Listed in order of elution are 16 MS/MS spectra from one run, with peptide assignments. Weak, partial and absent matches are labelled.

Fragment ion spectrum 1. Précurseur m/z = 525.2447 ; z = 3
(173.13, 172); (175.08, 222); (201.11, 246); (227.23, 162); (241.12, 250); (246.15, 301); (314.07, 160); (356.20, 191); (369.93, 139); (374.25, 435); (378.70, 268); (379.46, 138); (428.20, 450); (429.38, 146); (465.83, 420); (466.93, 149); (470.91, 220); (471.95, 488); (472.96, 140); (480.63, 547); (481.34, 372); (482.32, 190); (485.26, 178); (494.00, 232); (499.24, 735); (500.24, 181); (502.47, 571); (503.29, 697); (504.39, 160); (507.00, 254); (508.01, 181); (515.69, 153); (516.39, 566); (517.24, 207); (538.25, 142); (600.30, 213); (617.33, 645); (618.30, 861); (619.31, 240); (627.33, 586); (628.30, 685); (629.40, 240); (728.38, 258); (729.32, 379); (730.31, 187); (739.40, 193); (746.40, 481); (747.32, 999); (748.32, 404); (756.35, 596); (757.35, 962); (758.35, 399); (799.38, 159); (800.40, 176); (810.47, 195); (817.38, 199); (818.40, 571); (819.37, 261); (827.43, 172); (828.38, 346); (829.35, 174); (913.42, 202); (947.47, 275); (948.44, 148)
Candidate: ARAEAQEAEDQ[Deamidated]QAR, 0.70; alternatively ARAEAQEAEDQQ[Deamidated]AR, 0.20
Protein: ProSAAS (PCSK1N, Q9UHG2)
Annotation for the leading candidate: 175.08 = y1 | 246.15 = y2 | 356.20 = y3-H2O | 374.25 = y3 | 378.70 = b7++ | 428.20 = b4 | 429.38 = b4 iso1 | 485.26 = y4-H2O | 499.24 = b5 | 500.24 = b5 iso1 | 503.29 = y4 | 504.39 = y4 iso1 | 538.25 = y9++ | 600.30 = y5-H2O | 618.30 = y5 | 619.31 = y5 iso1 | 627.33 = b6 | 747.32 = y6 | 748.32 = y6 iso1 | 756.35 = b7 | 800.40 = y7-H2O | 818.40 = y7 | 819.37 = y7 iso1 | 827.43 = b8 | 947.47 = y8 | 948.44 = y8 iso1

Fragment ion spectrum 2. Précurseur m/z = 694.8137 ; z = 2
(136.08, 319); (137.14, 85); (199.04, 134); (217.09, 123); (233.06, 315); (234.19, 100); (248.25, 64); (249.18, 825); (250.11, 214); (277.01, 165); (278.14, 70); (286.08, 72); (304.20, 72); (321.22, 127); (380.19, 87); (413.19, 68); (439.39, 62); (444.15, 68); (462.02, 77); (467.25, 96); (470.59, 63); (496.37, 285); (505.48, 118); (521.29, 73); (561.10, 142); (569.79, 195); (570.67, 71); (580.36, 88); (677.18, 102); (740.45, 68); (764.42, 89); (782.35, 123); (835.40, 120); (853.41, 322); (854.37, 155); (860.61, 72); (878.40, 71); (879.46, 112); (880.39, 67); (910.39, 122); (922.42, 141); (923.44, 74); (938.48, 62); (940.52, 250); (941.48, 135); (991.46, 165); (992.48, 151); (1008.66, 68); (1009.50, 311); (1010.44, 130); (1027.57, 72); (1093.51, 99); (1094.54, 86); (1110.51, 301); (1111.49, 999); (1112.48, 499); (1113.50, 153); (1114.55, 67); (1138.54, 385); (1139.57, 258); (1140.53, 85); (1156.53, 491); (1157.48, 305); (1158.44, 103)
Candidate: ISHELDSASSEVN[Deamidated], 0.98
Molecular formula: C56H89N15O26 | Theoretical neutral mass: 1387.6103 Da | Protein: Osteopontin (SPP1, P10451)
Annotation: 233.06 = y2 | 321.22 = b3-NH3 | 467.25 = b4 | 580.36 = b5 | 764.42 = b7-H2O | 782.35 = b7 | 835.40 = b8-H2O | 853.41 = b8 | 854.37 = b8 iso1 | 922.42 = y9 | 940.52 = b9 | 941.48 = b9 iso1 | 1009.50 = b10-H2O | 1010.44 = b10-H2O iso1 | 1027.57 = b10 | 1138.54 = b11-H2O | 1139.57 = b11-H2O iso1 | 1156.53 = b11 | 1157.48 = b11 iso1

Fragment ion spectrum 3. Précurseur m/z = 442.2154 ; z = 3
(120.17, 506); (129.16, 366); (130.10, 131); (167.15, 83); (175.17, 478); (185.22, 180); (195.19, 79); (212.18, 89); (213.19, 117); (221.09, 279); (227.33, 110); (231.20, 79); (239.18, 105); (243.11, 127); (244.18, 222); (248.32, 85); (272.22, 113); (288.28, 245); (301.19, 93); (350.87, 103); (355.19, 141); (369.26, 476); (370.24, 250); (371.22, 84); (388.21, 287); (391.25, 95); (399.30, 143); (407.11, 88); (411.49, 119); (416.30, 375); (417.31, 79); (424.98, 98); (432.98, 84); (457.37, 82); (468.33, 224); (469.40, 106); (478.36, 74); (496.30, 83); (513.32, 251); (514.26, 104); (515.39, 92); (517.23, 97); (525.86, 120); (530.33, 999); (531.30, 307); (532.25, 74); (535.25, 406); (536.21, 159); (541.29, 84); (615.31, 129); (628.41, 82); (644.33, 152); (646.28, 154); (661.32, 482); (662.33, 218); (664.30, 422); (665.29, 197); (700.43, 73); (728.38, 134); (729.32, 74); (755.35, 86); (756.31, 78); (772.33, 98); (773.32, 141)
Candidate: KDSGFQ[Deamidated]MNQLR, 0.90; alternatively KDSGFQMN[Deamidated]QLR, 0.05
Molecular formula: C55H89N17O19S | Theoretical neutral mass: 1323.6241 Da | Protein: Serotransferrin (TF, P02787)
Annotation for the leading candidate: 120.17 = immonium F | 175.17 = y1 | 244.18 = b2 | 288.28 = y2 | 388.21 = b4 | 399.30 = y3-NH3 | 416.30 = y3 | 417.31 = y3 iso1 | 513.32 = y4-NH3 | 514.26 = y4-NH3 iso1 | 517.23 = b5-H2O | 530.33 = y4 | 531.30 = y4 iso1 | 535.25 = b5 | 536.21 = b5 iso1 | 541.29 = y9++ | 646.28 = b6-H2O | 661.32 = y5 | 662.33 = y5 iso1 | 664.30 = b6 | 665.29 = b6 iso1

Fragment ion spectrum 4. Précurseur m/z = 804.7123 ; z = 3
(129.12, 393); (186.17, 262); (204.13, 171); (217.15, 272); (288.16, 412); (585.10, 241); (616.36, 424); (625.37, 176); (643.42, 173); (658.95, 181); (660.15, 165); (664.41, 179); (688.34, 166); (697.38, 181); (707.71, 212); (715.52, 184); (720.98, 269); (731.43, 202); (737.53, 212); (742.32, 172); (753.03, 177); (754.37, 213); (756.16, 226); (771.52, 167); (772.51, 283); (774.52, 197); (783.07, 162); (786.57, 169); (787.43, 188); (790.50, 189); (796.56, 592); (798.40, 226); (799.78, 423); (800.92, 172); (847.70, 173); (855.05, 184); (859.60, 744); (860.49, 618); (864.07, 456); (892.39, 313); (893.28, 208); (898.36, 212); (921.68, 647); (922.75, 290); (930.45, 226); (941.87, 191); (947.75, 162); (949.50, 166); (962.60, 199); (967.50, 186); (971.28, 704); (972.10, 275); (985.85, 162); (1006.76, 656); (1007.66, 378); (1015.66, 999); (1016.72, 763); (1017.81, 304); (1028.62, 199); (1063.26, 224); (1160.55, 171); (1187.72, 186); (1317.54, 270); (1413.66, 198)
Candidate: SEALAVDGAGKPGAEEAQDPEGKGE, 0.99
Molecular formula: C99H158N28O42 | Theoretical neutral mass: 2411.1088 Da | Protein: Chromogranin-A (CHGA, P10645)
Annotation: 217.15 = b2 | 288.16 = b3 | 616.36 = y6 | 658.95 = y13++ | 707.71 = y14++ | 731.43 = y7 | 742.32 = b16++ | 771.52 = y15++ | 799.78 = y16++ | 855.05 = y18-H2O++ | 859.60 = y8 | 864.07 = y18++ | 921.68 = y19++ | 930.45 = y9 | 947.75 = b20++ | 971.28 = y20++ | 1006.76 = y21++ | 1063.26 = y22++ | 1413.66 = y14

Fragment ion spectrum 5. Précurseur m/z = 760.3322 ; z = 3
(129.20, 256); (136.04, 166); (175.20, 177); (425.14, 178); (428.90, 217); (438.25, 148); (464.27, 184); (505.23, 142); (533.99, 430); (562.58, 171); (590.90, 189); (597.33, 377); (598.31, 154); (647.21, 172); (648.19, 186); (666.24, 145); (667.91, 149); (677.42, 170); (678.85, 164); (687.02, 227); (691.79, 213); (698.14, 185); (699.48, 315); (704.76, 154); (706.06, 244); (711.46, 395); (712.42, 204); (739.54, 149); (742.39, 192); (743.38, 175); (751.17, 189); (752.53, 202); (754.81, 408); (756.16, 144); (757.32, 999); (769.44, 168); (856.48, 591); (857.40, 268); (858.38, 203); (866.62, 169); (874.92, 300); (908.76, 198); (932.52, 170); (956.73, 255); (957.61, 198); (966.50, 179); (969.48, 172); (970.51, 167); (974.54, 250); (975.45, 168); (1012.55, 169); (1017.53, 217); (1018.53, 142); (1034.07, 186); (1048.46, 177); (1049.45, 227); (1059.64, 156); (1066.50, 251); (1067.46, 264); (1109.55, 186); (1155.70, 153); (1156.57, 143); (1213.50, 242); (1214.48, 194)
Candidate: YGKDSC[Carbamidomethyl]Q[Deamidated]GDSGGPLVC[Carbamidomethyl]GDHLR, 0.90
Molecular formula: C92H143N29O35S2 | Theoretical neutral mass: 2277.9743 Da | Protein: Kallikrein-6 (KLK6, Q92876)
Annotation: 175.20 = y1 or b3++ | 428.90 = y7++ | 464.27 = b4 | 533.99 = y9++ | 562.58 = y10++ | 590.90 = y11++ | 597.33 = y5 | 598.31 = y5 iso1 | 691.79 = y13++ | 711.46 = b6 or y14-H2O++ | 757.32 = y6 | 856.48 = y7 | 857.40 = y7 iso1 | 908.76 = y17++ | 969.48 = y8 | 1012.55 = b9 | 1066.50 = y9 | 1213.50 = b12 | 1214.48 = b12 iso1

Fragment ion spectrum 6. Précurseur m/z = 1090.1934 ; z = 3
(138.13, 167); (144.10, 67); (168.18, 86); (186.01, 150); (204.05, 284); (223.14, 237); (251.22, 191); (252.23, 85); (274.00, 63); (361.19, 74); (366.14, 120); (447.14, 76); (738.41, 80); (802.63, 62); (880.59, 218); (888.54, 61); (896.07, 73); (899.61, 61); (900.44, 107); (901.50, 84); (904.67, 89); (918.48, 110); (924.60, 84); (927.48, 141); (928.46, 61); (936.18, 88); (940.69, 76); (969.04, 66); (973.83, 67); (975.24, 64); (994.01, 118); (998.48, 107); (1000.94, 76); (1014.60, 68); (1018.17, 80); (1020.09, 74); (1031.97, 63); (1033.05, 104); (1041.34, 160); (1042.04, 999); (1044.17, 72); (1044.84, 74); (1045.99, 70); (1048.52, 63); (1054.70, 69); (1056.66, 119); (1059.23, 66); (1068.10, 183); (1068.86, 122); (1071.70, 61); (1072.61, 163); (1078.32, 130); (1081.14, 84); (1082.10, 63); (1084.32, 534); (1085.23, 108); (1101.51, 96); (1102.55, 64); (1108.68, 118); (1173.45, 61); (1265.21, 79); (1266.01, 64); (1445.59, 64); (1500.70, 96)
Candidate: HIQETEWQSQEGKTGLEAISNHKETEEK selected as M+2, 0.85; alternatively anything else, 0.15
Molecular formula: C138H216N40O52 | Theoretical neutral mass: 3265.5487 Da | Protein: SPARC-like protein 1 (SPARCL1, Q14515)
Annotation: 223.14 = a2 | 251.22 = b2 | 361.19 = b3-H2O | 738.41 = b6 | 900.44 = y7 | 924.60 = b7 | 936.18 = y17++ | 1014.60 = y8 | 1018.17 = b18-H2O++ | 1044.17 = y27+++ | 1101.51 = y9 | 1102.55 = y9 iso1 | 1265.21 = y22++

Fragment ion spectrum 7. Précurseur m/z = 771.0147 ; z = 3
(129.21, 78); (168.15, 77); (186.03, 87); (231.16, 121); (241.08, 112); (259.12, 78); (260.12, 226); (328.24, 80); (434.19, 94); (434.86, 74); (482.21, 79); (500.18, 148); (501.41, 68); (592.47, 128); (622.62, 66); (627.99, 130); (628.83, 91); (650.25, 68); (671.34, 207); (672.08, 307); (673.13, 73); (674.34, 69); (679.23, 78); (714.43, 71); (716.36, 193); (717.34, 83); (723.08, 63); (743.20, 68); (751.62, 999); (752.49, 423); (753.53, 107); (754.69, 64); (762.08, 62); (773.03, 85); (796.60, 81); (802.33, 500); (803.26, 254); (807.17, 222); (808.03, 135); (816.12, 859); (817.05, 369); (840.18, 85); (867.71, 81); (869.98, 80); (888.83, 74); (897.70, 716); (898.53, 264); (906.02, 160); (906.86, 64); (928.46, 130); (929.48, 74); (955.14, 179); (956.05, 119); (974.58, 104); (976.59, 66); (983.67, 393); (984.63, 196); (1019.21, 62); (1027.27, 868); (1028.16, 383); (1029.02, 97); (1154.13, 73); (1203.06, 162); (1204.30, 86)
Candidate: EQ[Deamidated]SGDYEC[Carbamidomethyl]SASNDVAAPVVRR, 0.98
Molecular formula: C93H147N29O38S | Theoretical neutral mass: 2310.0183 Da | Protein: Neurotrimin (NTM, Q9P121)
Annotation: 231.16 = a2 | 241.08 = b2-H2O | 259.12 = b2 | 328.24 = b3-H2O | 434.19 = y8++ | 500.18 = b5-H2O | 592.47 = y11++ | 627.99 = y12++ | 671.34 = y13++ | 723.08 = b13++ | 751.62 = y14++ | 816.12 = y15++ | 867.71 = y8 | 897.70 = y16++ | 955.14 = y17++ | 974.58 = y18-H2O++ | 983.67 = y18++ | 1027.27 = y19++

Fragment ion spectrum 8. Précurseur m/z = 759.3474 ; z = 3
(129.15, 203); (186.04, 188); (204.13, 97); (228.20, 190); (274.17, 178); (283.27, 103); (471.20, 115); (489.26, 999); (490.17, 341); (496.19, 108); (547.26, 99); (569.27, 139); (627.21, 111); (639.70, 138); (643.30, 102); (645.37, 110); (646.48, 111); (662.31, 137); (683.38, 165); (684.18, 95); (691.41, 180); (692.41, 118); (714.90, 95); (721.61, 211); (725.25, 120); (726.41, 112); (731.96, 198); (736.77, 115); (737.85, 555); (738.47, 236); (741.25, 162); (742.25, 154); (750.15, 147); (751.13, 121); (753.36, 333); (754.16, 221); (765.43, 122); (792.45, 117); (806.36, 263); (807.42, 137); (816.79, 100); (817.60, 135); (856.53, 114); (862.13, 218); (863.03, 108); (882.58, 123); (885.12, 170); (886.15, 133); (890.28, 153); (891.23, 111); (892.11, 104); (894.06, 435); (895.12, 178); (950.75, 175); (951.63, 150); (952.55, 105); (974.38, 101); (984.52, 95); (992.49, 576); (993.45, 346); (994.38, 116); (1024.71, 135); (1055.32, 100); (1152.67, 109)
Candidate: LNMHM[Oxidation]NVQNGKWDSDPSGTK selected as M+1, 0.75; alternatively LNM[Oxidation]HMNVQNGKWDSDPSGTK selected as M+1, 0.10
Protein: Amyloid-beta precursor protein (APP, P05067)
Annotation for the leading candidate: 129.15 = y1-H2O | 228.20 = b2 | 489.26 = y5 | 490.17 = y5 iso1 | 496.19 = b4 | 569.27 = b10-H2O++ | 643.30 = b5 | 646.48 = y12++ | 691.41 = y7 | 753.36 = prec-H2O+++ | 806.36 = y8 | 807.42 = y8 iso1 | 856.53 = b7 | 885.12 = b15-H2O++ | 894.06 = b15++ | 984.52 = b8 | 992.49 = y9 | 993.45 = y9 iso1 | 1024.71 = y18++

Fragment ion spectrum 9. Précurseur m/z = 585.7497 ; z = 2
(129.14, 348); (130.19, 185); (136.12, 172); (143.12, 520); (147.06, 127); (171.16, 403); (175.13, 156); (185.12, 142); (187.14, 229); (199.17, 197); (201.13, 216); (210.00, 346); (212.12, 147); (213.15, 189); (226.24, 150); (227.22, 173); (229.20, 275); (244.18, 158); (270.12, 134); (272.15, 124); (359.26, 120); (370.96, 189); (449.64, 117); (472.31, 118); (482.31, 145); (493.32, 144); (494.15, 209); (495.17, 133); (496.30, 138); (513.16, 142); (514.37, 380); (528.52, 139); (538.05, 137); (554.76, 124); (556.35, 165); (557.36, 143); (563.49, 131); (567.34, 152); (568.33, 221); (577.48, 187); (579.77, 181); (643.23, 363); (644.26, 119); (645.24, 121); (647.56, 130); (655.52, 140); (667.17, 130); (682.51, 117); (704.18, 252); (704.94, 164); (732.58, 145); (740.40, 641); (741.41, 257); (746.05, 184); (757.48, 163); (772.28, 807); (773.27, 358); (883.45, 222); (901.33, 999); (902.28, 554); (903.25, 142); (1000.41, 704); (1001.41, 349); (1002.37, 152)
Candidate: not identified

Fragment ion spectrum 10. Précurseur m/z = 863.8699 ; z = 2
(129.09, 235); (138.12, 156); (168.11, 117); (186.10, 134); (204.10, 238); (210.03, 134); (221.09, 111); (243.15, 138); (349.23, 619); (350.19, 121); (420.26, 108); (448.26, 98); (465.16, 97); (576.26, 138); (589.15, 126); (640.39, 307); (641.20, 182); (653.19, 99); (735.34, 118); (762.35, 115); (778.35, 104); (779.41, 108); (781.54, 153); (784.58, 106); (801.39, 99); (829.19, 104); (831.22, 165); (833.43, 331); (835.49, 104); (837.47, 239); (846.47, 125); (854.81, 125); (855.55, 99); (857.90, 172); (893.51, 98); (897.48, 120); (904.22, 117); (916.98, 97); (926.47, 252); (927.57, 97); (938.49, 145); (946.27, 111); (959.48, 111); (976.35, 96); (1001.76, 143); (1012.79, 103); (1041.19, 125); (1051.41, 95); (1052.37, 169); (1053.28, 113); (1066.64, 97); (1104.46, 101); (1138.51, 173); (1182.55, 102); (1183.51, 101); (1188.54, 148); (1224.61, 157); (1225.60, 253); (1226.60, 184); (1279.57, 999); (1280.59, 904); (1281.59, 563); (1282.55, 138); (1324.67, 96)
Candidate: YGQVPMCDAGEQCAVR, 0.99
Molecular formula: C70H111N21O24S3 | Theoretical neutral mass: 1725.7273 Da | Protein: Cocaine- and amphetamine-regulated transcript protein (CARTPT, Q16568)
Annotation: 221.09 = b2 | 349.23 = b3 | 350.19 = b3 iso1 | 420.26 = a4 | 448.26 = y4 or b4 | 576.26 = y5 | 640.39 = y12++ | 762.35 = y7 or b7-NH3 | 779.41 = b7 | 833.43 = y8 | 854.81 = prec-H2O++ | 1051.41 = y10 | 1182.55 = y11 | 1279.57 = y12 | 1280.59 = y12 iso1

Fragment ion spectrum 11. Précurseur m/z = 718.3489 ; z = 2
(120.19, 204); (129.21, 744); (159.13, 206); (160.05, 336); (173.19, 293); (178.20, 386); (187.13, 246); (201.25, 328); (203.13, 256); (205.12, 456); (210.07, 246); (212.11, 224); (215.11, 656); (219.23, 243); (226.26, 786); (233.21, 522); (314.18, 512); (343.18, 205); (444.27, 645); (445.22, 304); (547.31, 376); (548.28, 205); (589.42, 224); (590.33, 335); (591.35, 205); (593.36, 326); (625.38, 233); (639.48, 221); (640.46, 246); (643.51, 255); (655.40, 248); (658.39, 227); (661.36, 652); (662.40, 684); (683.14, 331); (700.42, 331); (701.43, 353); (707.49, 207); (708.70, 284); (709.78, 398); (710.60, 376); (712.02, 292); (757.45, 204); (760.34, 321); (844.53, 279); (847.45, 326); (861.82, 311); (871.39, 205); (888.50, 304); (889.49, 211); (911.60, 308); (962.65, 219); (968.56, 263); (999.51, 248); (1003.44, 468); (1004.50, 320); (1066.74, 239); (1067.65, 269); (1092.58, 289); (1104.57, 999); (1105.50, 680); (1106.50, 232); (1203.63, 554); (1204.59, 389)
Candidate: MTVTDQVNCPKLS, 0.99
Molecular formula: C59H102N16O21S2 | Theoretical neutral mass: 1434.6847 Da | Protein: Apolipoprotein D (APOD, P05090)
Annotation: 205.12 = a2 | 215.11 = b2-H2O | 219.23 = y2 | 233.21 = b2 | 314.18 = b3-H2O | 444.27 = y4 | 547.31 = y5 | 548.28 = b5 | 658.39 = b6-H2O | 661.36 = y6 | 757.45 = b7-H2O | 760.34 = y7 | 871.39 = b8-H2O | 888.50 = y8 | 1003.44 = y9 | 1004.50 = y9 iso1 | 1104.57 = y10 | 1105.50 = y10 iso1 | 1203.63 = y11 | 1204.59 = y11 iso1

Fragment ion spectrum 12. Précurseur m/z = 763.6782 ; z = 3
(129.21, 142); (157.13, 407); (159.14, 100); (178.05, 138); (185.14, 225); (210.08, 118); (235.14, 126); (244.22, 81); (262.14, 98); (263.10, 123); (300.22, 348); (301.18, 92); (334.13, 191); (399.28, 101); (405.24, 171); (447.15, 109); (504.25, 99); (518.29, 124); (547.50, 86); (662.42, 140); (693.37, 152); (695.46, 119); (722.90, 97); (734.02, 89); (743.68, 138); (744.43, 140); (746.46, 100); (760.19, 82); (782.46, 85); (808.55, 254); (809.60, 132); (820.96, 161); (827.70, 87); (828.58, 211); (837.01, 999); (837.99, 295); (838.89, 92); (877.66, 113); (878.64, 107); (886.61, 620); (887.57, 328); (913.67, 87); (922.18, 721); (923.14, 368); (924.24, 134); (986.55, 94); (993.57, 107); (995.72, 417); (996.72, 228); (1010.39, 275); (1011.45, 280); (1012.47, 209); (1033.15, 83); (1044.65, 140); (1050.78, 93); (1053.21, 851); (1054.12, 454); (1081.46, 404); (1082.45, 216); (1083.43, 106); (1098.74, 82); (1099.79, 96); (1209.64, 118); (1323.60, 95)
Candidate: ALDFAVGEYNKASN[Deamidated]DMYHSR, 0.85; alternatively anything else, 0.15
Molecular formula: C99H145N27O34S | Theoretical neutral mass: 2288.0168 Da | Protein: Cystatin-C (CST3, P01034)
Annotation: 157.13 = a2 or y1-H2O | 185.14 = b2 | 262.14 = y2 | 300.22 = b3 | 399.28 = y3 | 447.15 = b4 | 518.29 = b5 | 662.42 = y11++ | 693.37 = y5 | 808.55 = y13++ | 837.01 = y14++ | 886.61 = y15++ | 922.18 = y16++ | 986.55 = y17-H2O++ | 995.72 = y17++ | 1010.39 = y8 | 1053.21 = y18++ | 1081.46 = y9 | 1082.45 = y9 iso1 | 1209.64 = y10 | 1323.60 = y11

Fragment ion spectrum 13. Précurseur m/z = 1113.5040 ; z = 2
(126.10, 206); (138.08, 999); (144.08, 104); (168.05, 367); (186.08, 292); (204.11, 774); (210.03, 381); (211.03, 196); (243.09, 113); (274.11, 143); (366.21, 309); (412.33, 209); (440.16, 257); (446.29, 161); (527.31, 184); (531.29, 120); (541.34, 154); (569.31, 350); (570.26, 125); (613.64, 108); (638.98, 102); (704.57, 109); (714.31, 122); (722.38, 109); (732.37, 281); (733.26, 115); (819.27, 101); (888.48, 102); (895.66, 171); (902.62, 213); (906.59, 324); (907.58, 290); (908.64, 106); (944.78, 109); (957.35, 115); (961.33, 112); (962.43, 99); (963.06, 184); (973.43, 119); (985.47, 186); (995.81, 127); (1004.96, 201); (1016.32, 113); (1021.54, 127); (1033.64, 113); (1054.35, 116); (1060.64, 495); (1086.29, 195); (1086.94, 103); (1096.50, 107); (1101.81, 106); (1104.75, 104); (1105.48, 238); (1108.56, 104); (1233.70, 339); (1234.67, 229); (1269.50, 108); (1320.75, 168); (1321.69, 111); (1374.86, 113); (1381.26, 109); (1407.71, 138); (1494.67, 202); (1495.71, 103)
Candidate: SGSAHEYSSSPDDAIFQ[Deamidated]SLAR, 0.98
Molecular formula: C94H140N26O37 | Theoretical neutral mass: 2224.9873 Da | Protein: Carboxypeptidase E (CPE, P16870)
Annotation: 204.11 = a3 | 412.33 = a5 | 440.16 = b5 | 446.29 = y4 | 541.34 = a6 | 569.31 = b6 | 570.26 = b6 iso1 | 714.31 = b7-H2O | 722.38 = y6 | 732.37 = b7 | 733.26 = b7 iso1 | 819.27 = b8 | 888.48 = b9-H2O or y8-H2O | 906.59 = y8 | 1021.54 = y9 | 1104.75 = prec-H2O++ | 1233.70 = y11 | 1234.67 = y11 iso1 | 1320.75 = y12 | 1321.69 = y12 iso1 | 1407.71 = y13 | 1494.67 = y14 | 1495.71 = y14 iso1

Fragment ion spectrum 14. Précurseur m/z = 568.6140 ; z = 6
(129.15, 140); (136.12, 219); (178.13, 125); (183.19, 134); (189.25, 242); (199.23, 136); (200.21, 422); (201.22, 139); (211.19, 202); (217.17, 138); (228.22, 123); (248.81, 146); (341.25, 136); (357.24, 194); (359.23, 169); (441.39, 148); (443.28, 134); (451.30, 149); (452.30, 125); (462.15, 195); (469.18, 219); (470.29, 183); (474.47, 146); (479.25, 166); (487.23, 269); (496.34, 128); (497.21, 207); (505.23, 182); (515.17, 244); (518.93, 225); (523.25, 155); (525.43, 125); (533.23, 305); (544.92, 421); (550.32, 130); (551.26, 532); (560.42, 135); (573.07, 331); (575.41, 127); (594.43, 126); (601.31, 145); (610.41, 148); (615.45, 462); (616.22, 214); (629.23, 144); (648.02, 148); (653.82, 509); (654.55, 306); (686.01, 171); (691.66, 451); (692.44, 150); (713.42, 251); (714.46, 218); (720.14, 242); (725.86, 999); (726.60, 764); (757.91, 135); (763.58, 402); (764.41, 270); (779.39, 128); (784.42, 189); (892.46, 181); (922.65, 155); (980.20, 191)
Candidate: NLNEKDYELLCLDGTRKPVEEYANCHLAR, 0.90
Molecular formula: C146H232N42O48S2 | Theoretical neutral mass: 3405.6446 Da | Protein: Serotransferrin (TF, P02787)
Annotation: 136.12 = immonium Y | 200.21 = a2 | 211.19 = b2-NH3 | 228.22 = b2 or y2-H2O | 248.81 = y4++ | 341.25 = y3-H2O | 359.23 = y3 | 474.47 = y8++ | 479.25 = y4-NH3 | 496.34 = y4 | 560.42 = b9++ | 615.45 = y16+++ | 653.82 = y17+++ | 691.66 = y18+++ | 713.42 = y6 | 725.86 = y19+++ | 763.58 = y20+++ | 784.42 = y7 | 922.65 = y16++ | 980.20 = y17++

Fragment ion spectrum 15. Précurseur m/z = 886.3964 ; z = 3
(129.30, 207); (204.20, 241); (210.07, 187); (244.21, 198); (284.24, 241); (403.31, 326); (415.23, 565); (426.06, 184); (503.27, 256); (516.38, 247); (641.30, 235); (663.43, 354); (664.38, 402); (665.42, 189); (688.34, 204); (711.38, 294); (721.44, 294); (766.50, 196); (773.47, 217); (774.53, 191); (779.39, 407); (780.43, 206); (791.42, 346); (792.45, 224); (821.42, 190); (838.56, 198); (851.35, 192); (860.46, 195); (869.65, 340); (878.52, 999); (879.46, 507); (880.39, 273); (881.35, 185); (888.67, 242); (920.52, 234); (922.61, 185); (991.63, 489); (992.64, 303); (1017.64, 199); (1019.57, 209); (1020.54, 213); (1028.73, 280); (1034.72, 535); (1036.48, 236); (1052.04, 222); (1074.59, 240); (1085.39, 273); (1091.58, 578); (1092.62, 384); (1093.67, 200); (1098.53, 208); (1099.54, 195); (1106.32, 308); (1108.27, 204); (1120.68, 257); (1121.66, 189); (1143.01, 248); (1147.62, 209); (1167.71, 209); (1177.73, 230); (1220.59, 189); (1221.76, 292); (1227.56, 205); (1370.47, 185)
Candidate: TIPEACRGDMM[Oxidation]CVNQNGGYLCIPR, 0.40; alternatively anything else, 0.60
Annotation: 284.24 = a3 | 821.42 = y7 | 860.46 = y8-H2O | 878.52 = y8 | 879.46 = y8 iso1 | 1074.59 = b10 | 1120.68 = y10 | 1121.66 = y10 iso1 | 1221.76 = b11

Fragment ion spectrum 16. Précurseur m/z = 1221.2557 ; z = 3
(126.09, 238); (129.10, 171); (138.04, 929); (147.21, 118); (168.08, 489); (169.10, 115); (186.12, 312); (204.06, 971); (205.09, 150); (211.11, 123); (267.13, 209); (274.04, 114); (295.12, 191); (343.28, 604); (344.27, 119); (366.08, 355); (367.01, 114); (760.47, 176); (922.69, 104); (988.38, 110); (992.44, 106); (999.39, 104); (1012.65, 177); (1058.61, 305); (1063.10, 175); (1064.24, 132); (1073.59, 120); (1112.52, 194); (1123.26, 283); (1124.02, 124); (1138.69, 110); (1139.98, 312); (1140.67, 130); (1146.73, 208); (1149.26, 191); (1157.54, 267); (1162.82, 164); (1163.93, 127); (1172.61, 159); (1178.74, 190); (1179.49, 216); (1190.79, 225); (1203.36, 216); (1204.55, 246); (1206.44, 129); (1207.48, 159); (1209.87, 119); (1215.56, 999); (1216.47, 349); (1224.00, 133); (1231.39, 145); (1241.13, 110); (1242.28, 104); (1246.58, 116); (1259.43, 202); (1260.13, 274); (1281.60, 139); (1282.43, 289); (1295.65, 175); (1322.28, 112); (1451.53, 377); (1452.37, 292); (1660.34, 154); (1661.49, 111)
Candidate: MYLGYEYVTAIRNLREGTC[Carbamidomethyl]PEAPTDEC[Carbamidomethyl]KPVK selected as M+1, 0.30; alternatively MYLGYEYVTAIRN[Deamidated]LREGTC[Carbamidomethyl]PEAPTDEC[Carbamidomethyl]KPVK, 0.10; alternatively anything else, 0.60
Annotation for the leading candidate: 129.10 = y1-H2O | 147.21 = y1 | 267.13 = a2 | 295.12 = b2 | 343.28 = y3 | 760.47 = y6 | 922.69 = b15++ | 1073.59 = y9 | 1123.26 = y29+++ | 1172.61 = b30+++ | 1179.49 = y20++ | 1259.43 = b21++ | 1451.53 = b25++

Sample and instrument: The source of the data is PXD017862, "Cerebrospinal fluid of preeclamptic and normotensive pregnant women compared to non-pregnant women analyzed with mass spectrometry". Sample origin: Homo sapiens. Protease for the digest: trypsin. Mass spectrometer: Orbitrap Fusion Lumos. Fragmentation method: HCD. Fragment m/z values are accurate only to about 0.5.